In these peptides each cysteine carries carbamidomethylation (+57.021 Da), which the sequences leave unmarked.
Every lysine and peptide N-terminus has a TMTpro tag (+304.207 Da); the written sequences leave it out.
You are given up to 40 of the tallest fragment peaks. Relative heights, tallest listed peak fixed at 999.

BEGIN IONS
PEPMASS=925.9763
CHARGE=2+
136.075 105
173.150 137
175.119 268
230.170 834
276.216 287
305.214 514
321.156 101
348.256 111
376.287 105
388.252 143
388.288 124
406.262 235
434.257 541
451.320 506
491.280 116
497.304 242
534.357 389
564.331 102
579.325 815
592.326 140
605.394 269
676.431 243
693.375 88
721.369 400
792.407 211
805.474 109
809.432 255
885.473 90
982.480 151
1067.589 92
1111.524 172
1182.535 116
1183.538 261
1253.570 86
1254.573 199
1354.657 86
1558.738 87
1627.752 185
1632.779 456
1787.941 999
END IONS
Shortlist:
- EGTEAW(kyn)EAAM(ox)K - 90%
Mods: oxidation to kynurenine on W6 and oxidation on M10 | Calculated mass: 1849.9377 Da | Cleavages seen: 8 of 10 | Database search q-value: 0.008 | Species: Homo sapiens | Observed mass: 1849.938 Da | Order not shown by the fragments: A8-M10
Matched peaks: 305.214 whole tag | 406.262 a1 | 434.257 b1 | 451.320 y1 | 491.280 b2 | 534.357 y2-CH4SO | 564.331 a3 | 592.326 b3 | 605.394 y3-CH4SO | 676.431 y4-CH4SO | 693.375 a4 | 721.369 b4 | 792.407 b5 | 805.474 y5-CH4SO | 982.480 b6 | 1111.524 b7

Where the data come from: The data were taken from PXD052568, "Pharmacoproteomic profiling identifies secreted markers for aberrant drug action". Sample from Homo sapiens. Secretome or cell samples prepared by SP3 with trypsin/LysC digestion, TMT or TMTpro labelling, and high-pH reversed-phase fractionation. Nano-LC C18 (50 cm) separation, data-dependent HCD on Q Exactive or Orbitrap Fusion Lumos. Experimental condition: strain: HepaRG. Protease used: trypsin.